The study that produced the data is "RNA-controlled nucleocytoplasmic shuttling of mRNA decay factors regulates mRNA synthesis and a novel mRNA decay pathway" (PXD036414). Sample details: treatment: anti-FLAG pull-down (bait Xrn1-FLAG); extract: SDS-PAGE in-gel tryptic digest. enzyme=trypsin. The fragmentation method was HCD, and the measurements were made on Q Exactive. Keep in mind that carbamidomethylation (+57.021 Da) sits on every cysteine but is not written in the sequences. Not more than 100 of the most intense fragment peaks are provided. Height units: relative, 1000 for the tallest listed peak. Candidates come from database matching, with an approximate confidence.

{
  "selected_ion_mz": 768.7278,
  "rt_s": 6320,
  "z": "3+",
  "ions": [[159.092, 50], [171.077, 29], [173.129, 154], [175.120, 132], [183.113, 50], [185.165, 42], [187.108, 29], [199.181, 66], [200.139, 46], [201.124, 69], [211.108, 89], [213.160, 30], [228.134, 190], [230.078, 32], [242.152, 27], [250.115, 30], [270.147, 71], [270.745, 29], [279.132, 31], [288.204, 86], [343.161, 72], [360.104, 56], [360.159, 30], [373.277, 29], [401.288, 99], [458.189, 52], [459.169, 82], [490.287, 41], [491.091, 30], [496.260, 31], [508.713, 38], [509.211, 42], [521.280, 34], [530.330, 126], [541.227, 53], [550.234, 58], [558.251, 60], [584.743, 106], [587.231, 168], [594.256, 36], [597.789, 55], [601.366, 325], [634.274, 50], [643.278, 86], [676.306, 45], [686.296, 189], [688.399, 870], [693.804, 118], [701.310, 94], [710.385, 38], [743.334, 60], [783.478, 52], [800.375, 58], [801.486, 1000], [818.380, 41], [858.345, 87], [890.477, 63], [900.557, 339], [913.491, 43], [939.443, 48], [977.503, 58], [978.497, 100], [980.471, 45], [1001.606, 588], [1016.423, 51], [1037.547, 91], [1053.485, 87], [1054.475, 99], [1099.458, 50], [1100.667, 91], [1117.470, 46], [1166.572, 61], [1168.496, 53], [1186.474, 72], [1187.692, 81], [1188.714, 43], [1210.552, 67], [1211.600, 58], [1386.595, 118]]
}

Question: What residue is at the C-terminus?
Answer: Residue: arginine (R).

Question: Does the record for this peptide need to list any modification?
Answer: No modification to report.

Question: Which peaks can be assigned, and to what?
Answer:
175.120 → y1+ +R
288.204 → y2+ +L
401.288 → y3+ +L
530.330 → y4+ +E
601.366 → y5+ +A
688.399 → y6+ +S
801.486 → y7+ +L
900.557 → y8+ +V
1001.606 → y9+ +T
1100.667 → y10+ +V
1187.692 → y11+ +S
228.134 → b2+ +VQ
343.161 → b3+ +D
458.189 → b4+ +D
587.231 → b5+ +E
686.296 → b6+ +V
858.345 → b8+ +GD
1016.423 → b10+ +GT
1117.470 → b11+ +T
783.478 → y7-H2O+
211.108 → b2-NH3+
1099.458 → b11-H2O+
1186.474 → b12-H2O+
1386.595 → b14-H2O+
200.139 → a2+
173.129 → internal VT-CO
183.113 → internal VT-H2O
185.165 → internal VL-CO
187.108 → internal SV
201.124 → internal VT
213.160 → internal VL
230.078 → internal GDG
360.104 → internal DDE
459.169 → internal DDEV

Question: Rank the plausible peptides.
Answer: VQDDEVGDGTTSVTVLSAELLR
Probability correct: 0.99

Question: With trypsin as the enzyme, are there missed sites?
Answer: Zero.

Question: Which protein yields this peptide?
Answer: T-complex protein 1 subunit beta (CCT2, P39076), residues 83 to 104.

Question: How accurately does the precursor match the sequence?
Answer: m/z calculated: 768.7237. Resulting error: +5.3 ppm.

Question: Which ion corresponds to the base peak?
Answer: m/z 801.486 is y7+: the last 7 residues (LSAELLR), charge 1+.